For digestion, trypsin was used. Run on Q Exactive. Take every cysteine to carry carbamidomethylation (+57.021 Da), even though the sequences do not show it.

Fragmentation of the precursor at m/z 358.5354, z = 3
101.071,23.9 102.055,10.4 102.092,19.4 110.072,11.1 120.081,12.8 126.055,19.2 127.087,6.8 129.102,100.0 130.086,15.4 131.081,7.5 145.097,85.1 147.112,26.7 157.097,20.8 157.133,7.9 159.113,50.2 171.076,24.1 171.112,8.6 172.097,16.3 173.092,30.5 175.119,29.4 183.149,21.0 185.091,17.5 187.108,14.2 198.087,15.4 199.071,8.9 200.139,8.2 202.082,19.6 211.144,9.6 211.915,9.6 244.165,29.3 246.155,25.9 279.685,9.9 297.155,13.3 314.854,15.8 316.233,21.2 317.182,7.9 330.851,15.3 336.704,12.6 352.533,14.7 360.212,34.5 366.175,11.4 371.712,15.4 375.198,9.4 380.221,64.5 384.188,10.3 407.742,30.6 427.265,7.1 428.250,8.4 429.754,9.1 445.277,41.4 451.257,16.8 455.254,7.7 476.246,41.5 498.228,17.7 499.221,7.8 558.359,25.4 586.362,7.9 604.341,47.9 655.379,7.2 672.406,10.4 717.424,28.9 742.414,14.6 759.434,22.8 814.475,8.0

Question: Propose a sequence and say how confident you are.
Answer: TASPLKTEAR
Confidence: very high, 99%

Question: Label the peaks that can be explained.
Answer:
m/z 102.055: imm E
m/z 145.097: a2
m/z 173.092: b2
m/z 175.119: y1
m/z 246.155: y2
m/z 352.533: prec-H2O+++
m/z 375.198: y3
m/z 407.742: y7++
m/z 451.257: y8++
m/z 476.246: y4
m/z 604.341: y5
m/z 717.424: y6
m/z 814.475: y7

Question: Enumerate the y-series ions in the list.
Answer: y1, y2, y3, y4, y5, y6, y7 and y8.

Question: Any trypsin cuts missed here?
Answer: Yes: after K6 (1 in all).